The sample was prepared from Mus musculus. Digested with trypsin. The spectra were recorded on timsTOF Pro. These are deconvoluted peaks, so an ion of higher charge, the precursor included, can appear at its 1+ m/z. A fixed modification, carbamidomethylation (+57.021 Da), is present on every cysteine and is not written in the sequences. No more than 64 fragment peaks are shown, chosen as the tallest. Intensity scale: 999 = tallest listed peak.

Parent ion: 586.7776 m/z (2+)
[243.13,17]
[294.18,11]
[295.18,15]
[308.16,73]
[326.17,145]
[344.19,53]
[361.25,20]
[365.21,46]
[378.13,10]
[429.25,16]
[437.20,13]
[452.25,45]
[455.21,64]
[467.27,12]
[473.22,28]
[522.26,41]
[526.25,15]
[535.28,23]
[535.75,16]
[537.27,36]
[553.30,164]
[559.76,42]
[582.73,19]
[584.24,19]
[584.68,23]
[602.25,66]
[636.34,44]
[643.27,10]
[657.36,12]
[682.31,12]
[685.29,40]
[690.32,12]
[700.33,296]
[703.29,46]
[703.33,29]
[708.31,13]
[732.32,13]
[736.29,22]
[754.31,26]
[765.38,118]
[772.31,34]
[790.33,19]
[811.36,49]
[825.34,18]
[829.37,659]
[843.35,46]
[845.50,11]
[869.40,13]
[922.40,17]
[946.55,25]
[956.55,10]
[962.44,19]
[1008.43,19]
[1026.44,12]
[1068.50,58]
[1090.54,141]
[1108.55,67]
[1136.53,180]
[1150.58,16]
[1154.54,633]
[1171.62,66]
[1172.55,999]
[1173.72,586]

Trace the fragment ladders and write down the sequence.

The neutral mass of the precursor (m/z 586.7776, 2+) is 1171.541 Da.

Reading from the C-terminal end, the y series starts at water plus a proton (19.018):
y2 294.18: +275.16 = a gap (could be F + K, in either order)
y3 365.21: +71.03 = A
y4 452.25: +87.04 = S
y5 553.30: +101.05 = T
y6 700.33: +147.03 = M(+15.99)
y7 829.37: +129.04 = E
Spacing between the final y ion and MH+: 343.18 = a stretch of undetermined residues

b ladder from the N-terminus, baseline proton = 1.007:
b 473.22: +472.21 = a stretch of undetermined residues
b 1026.44: +553.22 = a stretch of undetermined residues
Interval from the last b ion to the full peptide (MH+ less H2O): 128.10 = K

b 1026.44 plus y 294.18 differs from the neutral mass plus two protons by 147.06 = F

These steps get as far as [gap 343.18]EM(+15.99)TSAFK, leaving the gaps open.

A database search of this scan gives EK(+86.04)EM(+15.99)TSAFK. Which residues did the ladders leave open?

343.18 Da is EK(+86.04), whose residues add up to 343.174.
The whole peptide comes to 1171.543 Da, against 1171.541 measured.

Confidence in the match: highly likely
Interpreted peaks: 294.18 -> y2 +FK | 365.21 -> y3 +A | 452.25 -> y4 +S | 553.30 -> y5 +T | 700.33 -> y6 +M(+15.99) | 829.37 -> y7 +E | 522.26 -> y8(2+) +K(+86.04) | 473.22 -> b3 +EK(+86.04)E | 1026.44 -> b8 | 535.28 -> y5-H2O | 636.34 -> y6-CH4SO | 682.31 -> y6-H2O | 765.38 -> y7-CH4SO | 811.36 -> y7-H2O | 326.17 -> b2-H2O | 455.21 -> b3-H2O | 602.25 -> b4-H2O | 703.29 -> b5-H2O | 790.33 -> b6-H2O | 962.44 -> b8-CH4SO | 1008.43 -> b8-H2O | 1172.55 -> precursor | 378.13 -> internal-EM(+15.99)T